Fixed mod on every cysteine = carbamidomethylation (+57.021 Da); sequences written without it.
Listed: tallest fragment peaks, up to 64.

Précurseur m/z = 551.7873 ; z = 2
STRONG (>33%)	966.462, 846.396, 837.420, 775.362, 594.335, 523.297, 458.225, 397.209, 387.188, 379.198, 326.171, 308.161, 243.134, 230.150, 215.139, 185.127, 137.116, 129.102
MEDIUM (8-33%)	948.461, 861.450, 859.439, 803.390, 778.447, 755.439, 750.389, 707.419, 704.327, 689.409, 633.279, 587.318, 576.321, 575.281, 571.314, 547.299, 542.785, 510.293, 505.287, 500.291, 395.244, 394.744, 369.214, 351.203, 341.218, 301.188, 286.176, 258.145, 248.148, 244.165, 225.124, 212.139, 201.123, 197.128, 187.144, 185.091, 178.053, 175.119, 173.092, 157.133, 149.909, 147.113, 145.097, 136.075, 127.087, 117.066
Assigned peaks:
- 185.127: y(1)
- 500.291: y(4)
- 587.318: y(5)
- 750.389: y(6)
- 837.420: y(7)
- 966.462: y(8)
- 948.461: y(8)-H2O
- 248.148: b(2)-H2O
- 542.785: prec-H2O 2+
- 136.075: immonium Y
Sequences that fit:
* K(+8)ESYSALMR(+10) - 0.90
PTMs: a heavy SILAC label on K1 and a heavy SILAC label on R9; Molecular formula: C34[13C]12H77N7[15N]6O15S; Theoretical neutral mass: 1101.5607 Da; Intensity explained: 13%

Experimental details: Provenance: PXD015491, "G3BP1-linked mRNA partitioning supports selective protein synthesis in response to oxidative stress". The sample was sourced from Homo sapiens. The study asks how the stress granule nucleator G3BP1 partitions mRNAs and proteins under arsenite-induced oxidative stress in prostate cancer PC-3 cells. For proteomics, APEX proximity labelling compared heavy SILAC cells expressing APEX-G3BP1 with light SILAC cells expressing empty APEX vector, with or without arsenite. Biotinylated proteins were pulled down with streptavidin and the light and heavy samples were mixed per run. The sample: strain: PC-3; material: cells; extract: streptavidin pull-down of APEX-biotinylated proteins; silac mix: light empty-vector APEX control and heavy APEX-G3BP1. Digested with trypsin. Instrument = Orbitrap Fusion Lumos; fragmentation = HCD.